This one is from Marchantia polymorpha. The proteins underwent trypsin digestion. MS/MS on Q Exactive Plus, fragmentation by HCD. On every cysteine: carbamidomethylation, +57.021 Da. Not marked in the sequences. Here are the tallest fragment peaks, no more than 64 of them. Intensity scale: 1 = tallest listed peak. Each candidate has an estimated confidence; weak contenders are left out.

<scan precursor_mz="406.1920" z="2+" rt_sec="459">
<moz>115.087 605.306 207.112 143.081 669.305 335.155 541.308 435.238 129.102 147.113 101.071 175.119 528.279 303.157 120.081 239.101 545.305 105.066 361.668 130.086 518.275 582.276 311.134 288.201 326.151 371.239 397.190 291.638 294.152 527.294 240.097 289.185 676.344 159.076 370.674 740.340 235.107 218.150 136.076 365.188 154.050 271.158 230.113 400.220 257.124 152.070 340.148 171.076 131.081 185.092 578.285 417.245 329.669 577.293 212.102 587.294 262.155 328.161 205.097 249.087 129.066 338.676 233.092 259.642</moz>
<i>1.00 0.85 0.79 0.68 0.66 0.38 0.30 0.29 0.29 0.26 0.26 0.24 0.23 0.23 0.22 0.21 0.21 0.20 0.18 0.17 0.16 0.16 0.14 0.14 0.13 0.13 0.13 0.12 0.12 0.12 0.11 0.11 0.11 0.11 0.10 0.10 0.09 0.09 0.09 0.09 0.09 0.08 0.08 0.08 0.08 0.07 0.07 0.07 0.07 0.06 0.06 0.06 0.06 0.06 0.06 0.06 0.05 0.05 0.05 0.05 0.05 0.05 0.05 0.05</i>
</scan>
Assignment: AASM[+15.9949]M[+15.9949]LR (prob. 0.99)
Matched intensity: 53%
Cleavages seen: 6 of 6
Protein match: oligopeptidase A (AXG93_4079s1310, A0A176VT97)
Order not fixed by the main ion series: none
Fragment assignments: 115.087 (a2), 605.306 (y5-CH4SO), 143.081 (b2), 669.305 (y5), 335.155 (y5++), 435.238 (y3), 175.119 (y1), 303.157 (y5-CH4SO++), 361.668 (y6-H2O++), 518.275 (y4-CH4SO), 582.276 (y4), 288.201 (y2), 326.151 (y5-H2O++), 371.239 (y3-CH4SO), 397.190 (parent-H2O++), 291.638 (y4++), 676.344 (y6-CH4SO), 370.674 (y6++), 740.340 (y6), 230.113 (b3), 212.102 (b3-H2O), 338.676 (y6-CH4SO++), 259.642 (y4-CH4SO++)